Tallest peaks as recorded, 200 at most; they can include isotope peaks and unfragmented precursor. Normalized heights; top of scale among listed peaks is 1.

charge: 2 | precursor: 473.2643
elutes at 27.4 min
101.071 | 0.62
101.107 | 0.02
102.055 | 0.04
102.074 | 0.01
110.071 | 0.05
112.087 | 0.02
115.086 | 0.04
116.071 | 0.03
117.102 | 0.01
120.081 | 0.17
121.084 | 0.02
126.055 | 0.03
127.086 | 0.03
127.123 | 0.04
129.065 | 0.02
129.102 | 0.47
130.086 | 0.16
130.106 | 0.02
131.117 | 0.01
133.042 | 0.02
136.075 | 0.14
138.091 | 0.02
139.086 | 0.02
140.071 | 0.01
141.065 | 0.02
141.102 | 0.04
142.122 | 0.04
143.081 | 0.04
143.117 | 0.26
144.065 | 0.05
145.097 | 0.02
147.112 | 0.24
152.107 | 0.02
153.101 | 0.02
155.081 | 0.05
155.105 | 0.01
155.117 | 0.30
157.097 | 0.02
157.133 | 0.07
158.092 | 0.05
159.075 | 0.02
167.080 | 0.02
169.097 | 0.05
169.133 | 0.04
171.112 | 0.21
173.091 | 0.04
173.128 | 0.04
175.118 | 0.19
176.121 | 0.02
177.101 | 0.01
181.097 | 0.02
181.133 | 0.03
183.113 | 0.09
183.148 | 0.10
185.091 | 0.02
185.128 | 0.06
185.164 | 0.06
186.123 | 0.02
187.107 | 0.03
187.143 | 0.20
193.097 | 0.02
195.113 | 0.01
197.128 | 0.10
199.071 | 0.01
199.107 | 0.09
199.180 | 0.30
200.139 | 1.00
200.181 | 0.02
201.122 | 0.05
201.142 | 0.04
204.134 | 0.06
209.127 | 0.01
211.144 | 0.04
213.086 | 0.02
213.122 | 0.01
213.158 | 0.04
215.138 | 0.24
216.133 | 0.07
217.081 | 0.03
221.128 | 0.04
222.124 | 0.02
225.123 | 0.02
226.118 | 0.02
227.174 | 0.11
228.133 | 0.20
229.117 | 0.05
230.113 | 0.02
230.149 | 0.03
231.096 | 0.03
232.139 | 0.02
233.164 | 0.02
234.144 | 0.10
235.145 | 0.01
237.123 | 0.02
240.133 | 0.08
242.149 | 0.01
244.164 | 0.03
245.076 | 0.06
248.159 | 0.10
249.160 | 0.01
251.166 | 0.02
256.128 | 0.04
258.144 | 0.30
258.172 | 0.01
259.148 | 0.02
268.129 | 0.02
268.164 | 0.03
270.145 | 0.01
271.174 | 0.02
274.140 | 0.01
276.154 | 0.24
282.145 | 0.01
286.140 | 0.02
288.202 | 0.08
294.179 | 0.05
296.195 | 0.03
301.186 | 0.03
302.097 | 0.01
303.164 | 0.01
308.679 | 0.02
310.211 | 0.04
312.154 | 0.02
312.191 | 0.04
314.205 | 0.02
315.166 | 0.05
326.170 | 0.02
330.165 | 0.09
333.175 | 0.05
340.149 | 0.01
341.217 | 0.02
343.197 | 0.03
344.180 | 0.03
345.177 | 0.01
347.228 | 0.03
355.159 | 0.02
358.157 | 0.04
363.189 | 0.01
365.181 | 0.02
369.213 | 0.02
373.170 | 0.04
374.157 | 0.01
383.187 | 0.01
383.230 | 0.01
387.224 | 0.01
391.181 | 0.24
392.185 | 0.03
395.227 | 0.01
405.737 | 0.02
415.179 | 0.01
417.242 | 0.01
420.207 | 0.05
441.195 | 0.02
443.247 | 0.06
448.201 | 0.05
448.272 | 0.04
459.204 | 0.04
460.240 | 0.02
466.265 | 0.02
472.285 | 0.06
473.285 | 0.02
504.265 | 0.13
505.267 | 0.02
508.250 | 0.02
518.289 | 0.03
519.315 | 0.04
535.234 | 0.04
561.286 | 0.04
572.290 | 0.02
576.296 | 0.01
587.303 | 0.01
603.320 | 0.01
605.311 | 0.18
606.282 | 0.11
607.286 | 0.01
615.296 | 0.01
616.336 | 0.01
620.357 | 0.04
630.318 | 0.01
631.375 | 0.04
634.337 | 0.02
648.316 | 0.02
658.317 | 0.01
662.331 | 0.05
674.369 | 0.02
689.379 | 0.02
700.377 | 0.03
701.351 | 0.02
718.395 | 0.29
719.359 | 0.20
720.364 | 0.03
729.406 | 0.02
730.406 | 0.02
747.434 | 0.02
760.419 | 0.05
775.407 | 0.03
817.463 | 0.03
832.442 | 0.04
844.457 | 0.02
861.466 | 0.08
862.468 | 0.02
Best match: [+57.0215]-AVLTIDEK (good)
Matched intensity: 40% | Bond coverage: 7 of 7 | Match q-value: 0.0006
Peak annotations:
| m/z | ion |
|---|---|
| 101.071 | a1 |
| 101.107 | imm K |
| 102.055 | imm E |
| 102.074 | a1 13C |
| 129.065 | b1 |
| 129.102 | y1-18 |
| 130.086 | y1-17 |
| 130.106 | y1-18 13C |
| 147.112 | y1 |
| 200.139 | a2 |
| 201.142 | a2 13C |
| 228.133 | b2 |
| 258.144 | y2-18 |
| 259.148 | y2-18 13C |
| 276.154 | y2 |
| 296.195 | int VLT-18 |
| 312.154 | int TID-18 |
| 314.205 | int VLT |
| 330.165 | int TID |
| 340.149 | int IDE-18 |
| 341.217 | b3 |
| 358.157 | int IDE |
| 373.170 | y3-18 |
| 374.157 | y3-17 |
| 391.181 | y3 |
| 392.185 | y3 13C |
| 443.247 | int LTID |
| 459.204 | int TIDE |
| 504.265 | y4 |
| 505.267 | y4 13C |
| 587.303 | y5-18 |
| 605.311 | y5 |
| 718.395 | y6 |
| 817.463 | y7 |

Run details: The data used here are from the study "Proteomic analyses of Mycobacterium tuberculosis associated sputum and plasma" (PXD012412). The study's record names Mycobacterium tuberculosis and Homo sapiens. Conditions of this sample: extract: FASP tryptic digest. Proteins were cut into peptides with trypsin. Data were collected with HCD fragmentation on Q Exactive.